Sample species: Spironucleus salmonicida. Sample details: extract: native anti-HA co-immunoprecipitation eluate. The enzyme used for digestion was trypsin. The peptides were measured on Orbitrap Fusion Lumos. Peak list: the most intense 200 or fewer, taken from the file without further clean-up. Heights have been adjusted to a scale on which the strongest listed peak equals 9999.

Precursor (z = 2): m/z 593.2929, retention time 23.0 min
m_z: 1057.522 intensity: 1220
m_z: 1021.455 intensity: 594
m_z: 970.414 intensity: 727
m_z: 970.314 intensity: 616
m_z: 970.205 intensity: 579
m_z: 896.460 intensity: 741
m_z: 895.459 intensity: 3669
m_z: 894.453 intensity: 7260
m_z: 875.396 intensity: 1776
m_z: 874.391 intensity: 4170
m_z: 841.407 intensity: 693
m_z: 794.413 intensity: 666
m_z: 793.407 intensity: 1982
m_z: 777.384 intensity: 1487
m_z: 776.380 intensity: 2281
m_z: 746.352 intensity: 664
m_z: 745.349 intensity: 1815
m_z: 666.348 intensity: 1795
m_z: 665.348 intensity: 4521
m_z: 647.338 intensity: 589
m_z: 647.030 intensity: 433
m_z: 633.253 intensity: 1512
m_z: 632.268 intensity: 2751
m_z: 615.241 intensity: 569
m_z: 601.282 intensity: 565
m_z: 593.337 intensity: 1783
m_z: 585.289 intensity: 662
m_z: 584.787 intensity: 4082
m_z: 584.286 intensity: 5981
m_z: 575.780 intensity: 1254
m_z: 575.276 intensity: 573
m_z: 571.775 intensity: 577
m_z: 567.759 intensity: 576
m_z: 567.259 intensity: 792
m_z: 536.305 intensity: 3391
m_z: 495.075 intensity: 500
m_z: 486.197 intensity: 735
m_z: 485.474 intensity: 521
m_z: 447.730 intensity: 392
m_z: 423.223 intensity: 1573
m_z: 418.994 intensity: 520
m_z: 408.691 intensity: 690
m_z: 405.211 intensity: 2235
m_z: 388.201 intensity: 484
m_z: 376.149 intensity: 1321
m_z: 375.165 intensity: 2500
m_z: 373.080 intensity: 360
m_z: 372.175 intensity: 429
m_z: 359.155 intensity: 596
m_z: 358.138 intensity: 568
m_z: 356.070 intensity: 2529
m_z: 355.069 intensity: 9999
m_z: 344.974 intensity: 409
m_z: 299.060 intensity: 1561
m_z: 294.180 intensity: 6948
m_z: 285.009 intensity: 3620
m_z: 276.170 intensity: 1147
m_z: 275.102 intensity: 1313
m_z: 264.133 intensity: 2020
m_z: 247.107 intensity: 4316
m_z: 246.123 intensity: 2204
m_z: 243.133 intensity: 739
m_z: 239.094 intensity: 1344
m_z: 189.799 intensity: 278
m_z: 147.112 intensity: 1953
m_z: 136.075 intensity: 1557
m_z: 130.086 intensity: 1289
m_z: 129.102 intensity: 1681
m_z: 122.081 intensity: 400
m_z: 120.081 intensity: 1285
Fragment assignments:
  120.08 immonium F
  129.10 y1-H2O
  130.09 y1-NH3
  136.08 immonium Y
  147.11 y1
  243.13 int(EL)
  264.13 a2
  275.10 b2-NH3
  276.17 y2-H2O
  294.18 y2
  359.16 int(TQE)
  372.18 int(ELE)
  375.17 b3-H2O
  376.15 b3-NH3
  388.20 y6-H2O++
  405.21 y3-H2O
  423.22 y3
  447.73 y7++
  536.31 y4
  584.29 p-H2O++
  584.79 p-H2O++ M+1
  585.29 p-H2O++ M+2
  632.27 b5-H2O
  633.25 b5-NH3
  647.34 y5-H2O
  665.35 y5
  666.35 y5 M+1
  745.35 b6-H2O
  746.35 b6-H2O M+1
  776.38 y6-NH3
  777.38 y6-NH3 M+1
  793.41 y6
  794.41 y6 M+1
  874.39 b7-H2O
  875.40 b7-H2O M+1
  894.45 y7
  895.46 y7 M+1
  896.46 y7 M+2
  1021.46 b8-H2O
  1057.52 y8
Proposed sequence: QYTQELEFK (confidence 99%)
Modified residues: none; Chemical formula: C54H80N12O18; Monoisotopic mass: 1184.5714 Da; Backbone bonds with an ion: 8 of 8; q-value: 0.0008; Organism: Spironucleus salmonicida